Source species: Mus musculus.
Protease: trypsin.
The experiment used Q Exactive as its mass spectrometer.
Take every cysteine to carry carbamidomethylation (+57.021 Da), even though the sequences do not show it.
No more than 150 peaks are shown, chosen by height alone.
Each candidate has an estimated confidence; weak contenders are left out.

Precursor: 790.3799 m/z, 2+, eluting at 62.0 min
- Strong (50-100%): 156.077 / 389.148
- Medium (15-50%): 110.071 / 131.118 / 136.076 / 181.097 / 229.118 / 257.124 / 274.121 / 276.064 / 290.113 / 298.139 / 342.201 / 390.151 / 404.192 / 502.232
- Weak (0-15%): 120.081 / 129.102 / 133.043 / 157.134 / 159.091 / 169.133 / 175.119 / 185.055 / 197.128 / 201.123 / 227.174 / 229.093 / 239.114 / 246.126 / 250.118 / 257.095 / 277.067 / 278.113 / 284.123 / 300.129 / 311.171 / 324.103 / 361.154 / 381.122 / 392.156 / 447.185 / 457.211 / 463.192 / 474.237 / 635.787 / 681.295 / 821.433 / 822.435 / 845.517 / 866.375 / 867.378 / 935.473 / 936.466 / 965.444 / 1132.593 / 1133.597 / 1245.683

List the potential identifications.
{"LCDLLVANNYFTH": "99%"}

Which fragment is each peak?
156.077: y1+, 257.124: y2+, 404.192: y3+, 681.295: y5+, 866.375: y7+, 965.444: y8+, 274.121: b2+, 389.148: b3+, 502.232: b4+, 239.114: y2-H2O+, 246.126: a2+, 361.154: a3+, 474.237: a4+, 201.123: int(DL-CO), 227.174: int(LL), 229.093: int(NN), 229.118: int(DL), 250.118: int(NY-CO), 276.064: int(CD), 278.113: int(NY), 300.129: int(ANN), 342.201: int(DLL), 392.156: int(NNY), 463.192: int(ANNY), 110.071: immonium H, 120.081: immonium F, 133.043: immonium C(cam), 136.076: immonium Y, 277.067: int(CD) 13C, 390.151: b3+ 13C, 867.378: y7+ 13C

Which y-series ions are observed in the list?
y1, y2, y3, y5, y7 and y8.

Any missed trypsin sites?
Missed cleavages: none.

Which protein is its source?
Inter-alpha-trypsin inhibitor heavy chain H1 (Itih1, Q61702), residues 264 to 276.

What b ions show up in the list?
b2, b3 and b4.